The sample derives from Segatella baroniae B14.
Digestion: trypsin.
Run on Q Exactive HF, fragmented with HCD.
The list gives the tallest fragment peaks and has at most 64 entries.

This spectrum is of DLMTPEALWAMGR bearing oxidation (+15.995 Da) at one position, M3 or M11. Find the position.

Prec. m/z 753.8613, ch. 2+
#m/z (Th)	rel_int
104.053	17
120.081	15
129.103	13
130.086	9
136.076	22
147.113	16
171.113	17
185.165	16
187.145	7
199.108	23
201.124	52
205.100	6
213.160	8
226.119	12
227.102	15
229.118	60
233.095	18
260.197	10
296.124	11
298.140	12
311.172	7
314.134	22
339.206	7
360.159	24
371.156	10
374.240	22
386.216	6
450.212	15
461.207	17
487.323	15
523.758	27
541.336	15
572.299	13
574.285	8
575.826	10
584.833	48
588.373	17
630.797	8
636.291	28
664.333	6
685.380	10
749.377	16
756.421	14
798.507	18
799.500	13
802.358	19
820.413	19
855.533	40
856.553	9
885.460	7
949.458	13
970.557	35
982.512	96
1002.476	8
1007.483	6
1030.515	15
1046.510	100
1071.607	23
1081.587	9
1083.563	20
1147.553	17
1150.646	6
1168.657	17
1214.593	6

M11 fits y9++ at 523.758, y5 at 636.291 and y9 at 1046.510; the alternative, M3, fails to. The modification sits at M11, so the peptide is DLMTPEALWAM[Oxidation]GR.

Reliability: fairly confident, 90%
Labelled peaks: 104.053 imm(M) | 201.124 a2 | 229.118 b2 | 298.140 int. PEA | 360.159 b3 | 386.216 y4-CH4SO | 450.212 y4 | 461.207 b4 | 523.758 y9++ | 574.285 y10++ | 630.797 y11-H2O++ | 636.291 y5 | 685.380 y6-CH4SO | 749.377 y6 | 820.413 y7 | 885.460 y8-CH4SO | 949.458 y8 | 982.512 y9-CH4SO | 1046.510 y9 | 1083.563 y10-CH4SO | 1147.553 y10 | 1214.593 y11-CH4SO